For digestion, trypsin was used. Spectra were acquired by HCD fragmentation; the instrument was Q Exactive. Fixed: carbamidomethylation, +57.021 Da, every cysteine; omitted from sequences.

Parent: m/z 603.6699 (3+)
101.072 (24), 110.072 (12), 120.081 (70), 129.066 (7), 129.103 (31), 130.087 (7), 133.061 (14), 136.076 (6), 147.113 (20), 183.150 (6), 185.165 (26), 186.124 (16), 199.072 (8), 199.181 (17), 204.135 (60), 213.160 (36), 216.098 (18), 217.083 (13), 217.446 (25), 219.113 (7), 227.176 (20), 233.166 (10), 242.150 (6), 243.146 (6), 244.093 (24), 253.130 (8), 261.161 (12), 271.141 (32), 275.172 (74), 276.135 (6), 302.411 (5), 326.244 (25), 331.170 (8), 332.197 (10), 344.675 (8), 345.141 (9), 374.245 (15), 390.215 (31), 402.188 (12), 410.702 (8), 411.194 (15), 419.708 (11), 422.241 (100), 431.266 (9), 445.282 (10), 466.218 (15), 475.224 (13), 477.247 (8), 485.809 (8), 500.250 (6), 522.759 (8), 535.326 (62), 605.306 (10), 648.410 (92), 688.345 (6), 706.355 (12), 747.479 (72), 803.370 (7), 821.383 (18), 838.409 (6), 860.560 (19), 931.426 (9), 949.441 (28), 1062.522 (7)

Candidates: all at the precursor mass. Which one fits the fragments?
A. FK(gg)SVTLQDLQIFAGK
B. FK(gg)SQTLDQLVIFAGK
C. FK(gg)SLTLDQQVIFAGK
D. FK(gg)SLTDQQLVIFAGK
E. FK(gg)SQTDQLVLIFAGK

E = FK(gg)SQTDQLVLIFAGK. Matched fragment ions of the b and y series: 8 for A, 12 for B, 7 for C, 10 for D and 18 for E.

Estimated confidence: high
Peak annotations: 422.24 (y4), 648.41 (y6), 275.17 (y3), 747.48 (y7), 120.08 (imm. F), 535.33 (y5), 204.14 (y2), 213.16 (int. LV), 129.10 (y1-H2O), 390.22 (b2), 949.44 (b7), 185.17 (int. LV-CO), 326.24 (int. LVL), 101.07 (imm. Q), 244.09 (int. DQ), 147.11 (y1), 227.18 (int. LI), 860.56 (y8), 216.10 (int. SQ), 821.38 (b6), 199.18 (int. LI-CO), 186.12 (y2-H2O), 411.19 (b6^2), 374.25 (y7^2), 466.22 (b7-H2O^2), 475.22 (b7^2), 217.08 (int. TD), 402.19 (b6-H2O^2), 706.36 (b5), 261.16 (int. IF), 605.31 (b4), 332.20 (int. IFA), 233.17 (int. IF-CO), 445.28 (int. LIFA), 931.43 (b7-H2O), 345.14 (int. QTD), 477.25 (b3), 344.68 (b5-H2O^2), 199.07 (int. TD-H2O), 522.76 (b8-H2O^2), 803.37 (b6-H2O), 130.09 (y1-NH3), 219.11 (int. FA), 1062.52 (b8), 129.07 (int. AG), 242.15 (int. QL), 276.14 (int. FAG), 688.35 (b5-H2O)